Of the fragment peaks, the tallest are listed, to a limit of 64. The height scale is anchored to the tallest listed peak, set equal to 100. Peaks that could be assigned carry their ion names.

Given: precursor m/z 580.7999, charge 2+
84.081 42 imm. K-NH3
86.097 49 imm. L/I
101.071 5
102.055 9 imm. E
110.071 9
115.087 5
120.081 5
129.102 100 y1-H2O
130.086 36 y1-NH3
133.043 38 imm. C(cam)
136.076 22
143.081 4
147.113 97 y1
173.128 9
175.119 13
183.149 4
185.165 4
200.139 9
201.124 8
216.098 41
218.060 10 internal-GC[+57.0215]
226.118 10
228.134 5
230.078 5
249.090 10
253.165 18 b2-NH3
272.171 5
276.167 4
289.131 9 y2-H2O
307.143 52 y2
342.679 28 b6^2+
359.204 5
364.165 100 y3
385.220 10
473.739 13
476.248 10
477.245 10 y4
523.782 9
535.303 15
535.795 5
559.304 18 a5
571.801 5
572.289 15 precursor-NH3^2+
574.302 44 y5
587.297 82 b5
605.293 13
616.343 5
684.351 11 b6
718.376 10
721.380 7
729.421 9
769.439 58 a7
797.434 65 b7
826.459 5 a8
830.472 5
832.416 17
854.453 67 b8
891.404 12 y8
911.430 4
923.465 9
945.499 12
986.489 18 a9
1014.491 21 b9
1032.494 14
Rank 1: IREGMPIGC[+57.0215]K
Estimated confidence: almost certain
Calculated mass: 1159.5842 Da
Mass error: +0.9 ppm
Bonds covered: 6 of 9
Measured neutral mass: 1159.585 Da
Order not fixed by the main ion series: I1-R2, E3-M5

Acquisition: Proteolytic enzyme: trypsin.